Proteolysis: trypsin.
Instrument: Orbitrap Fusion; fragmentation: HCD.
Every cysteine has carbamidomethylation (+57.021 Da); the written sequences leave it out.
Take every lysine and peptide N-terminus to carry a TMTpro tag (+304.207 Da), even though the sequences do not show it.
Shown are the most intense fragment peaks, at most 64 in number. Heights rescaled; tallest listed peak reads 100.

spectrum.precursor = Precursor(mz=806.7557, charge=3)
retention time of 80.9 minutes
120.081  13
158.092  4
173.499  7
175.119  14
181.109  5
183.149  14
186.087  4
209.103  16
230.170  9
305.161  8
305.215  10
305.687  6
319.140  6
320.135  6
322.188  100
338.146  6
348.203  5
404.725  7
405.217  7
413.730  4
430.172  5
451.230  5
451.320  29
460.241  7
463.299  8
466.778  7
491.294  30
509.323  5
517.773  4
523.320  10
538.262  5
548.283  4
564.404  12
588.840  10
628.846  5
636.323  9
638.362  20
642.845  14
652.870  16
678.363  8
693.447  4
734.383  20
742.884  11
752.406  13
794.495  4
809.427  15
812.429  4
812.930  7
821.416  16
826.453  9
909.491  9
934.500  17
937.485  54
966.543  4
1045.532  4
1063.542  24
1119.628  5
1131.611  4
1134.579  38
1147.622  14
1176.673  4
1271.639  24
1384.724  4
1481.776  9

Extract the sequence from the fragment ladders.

The 3+ precursor ion, m/z 806.7557, has neutral mass 2417.245 Da.

y series (read from the C-terminus; start 19.018, water plus a proton):
y1 175.119: +156.101 = R
y2 322.188: +147.069 = F
y4 538.262: +216.074 = perhaps D + T, or E + S (order unknown)
y6 734.383: +196.121 = perhaps P + V (order unknown)
y7 821.416: +87.033 = S
y8 934.500: +113.084 = L/I
y9 1063.542: +129.042 = E
y10 1134.579: +71.037 = A
y11 1271.639: +137.060 = H
y12 1384.724: +113.085 = L/I
y13 1481.776: +97.052 = P
From the last y ion up to MH+: 936.48 = residues not identified by this step

Take a proton (1.007) as the start and read the b series from the N-terminus:
b1 491.294: +490.287 = W with the terminal +304.21
b2 638.362: +147.068 = F
b3 752.406: +114.044 = N
b4 809.427: +57.021 = G
b5 937.485: +128.058 = Q
b7 1147.622: +210.137 = perhaps L/I + P (order unknown)

That gives WFNGQPLHAELS{196.121}{216.074}FR; these steps do not settle the rest. Mass does not tell L from I, so L stands for either.

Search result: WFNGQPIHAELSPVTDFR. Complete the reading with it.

PV accounts for the 196.121 gap (calc. 196.121).
TD accounts for the 216.074 gap (calc. 216.075).
Peptide mass: 2417.245 Da (calculated).

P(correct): 0.99
Peak assignments:
| m/z | ion |
|---|---|
| 175.119 | y1 |
| 322.188 | y2 |
| 538.262 | y4 |
| 734.383 | y6 |
| 821.416 | y7 |
| 934.500 | y8 |
| 1063.542 | y9 |
| 1134.579 | y10 |
| 1271.639 | y11 |
| 636.323 | y11(2+) |
| 1384.724 | y12 |
| 1481.776 | y13 |
| 491.294 | b1 |
| 638.362 | b2 |
| 752.406 | b3 |
| 809.427 | b4 |
| 937.485 | b5 |
| 1147.622 | b7 |
| 642.845 | b8(2+) |
| 678.363 | b9(2+) |
| 742.884 | b10(2+) |
| 158.092 | y1-17 |
| 305.161 | y2-17 |
| 1045.532 | y9-18 |
| 463.299 | a1 |
| 909.491 | a5 |
| 1119.628 | a7 |
| 181.109 | internal HA-28 |
| 186.087 | internal GQ |
| 209.103 | internal HA |
| 319.140 | internal FNG |
| 320.135 | internal HAE-18 |
| 338.146 | internal HAE |
| 348.203 | internal PIH |
| 451.230 | internal IHAE |
| 548.283 | internal PIHAE |
| 120.081 | F immonium |
| 305.215 | cleaved tag |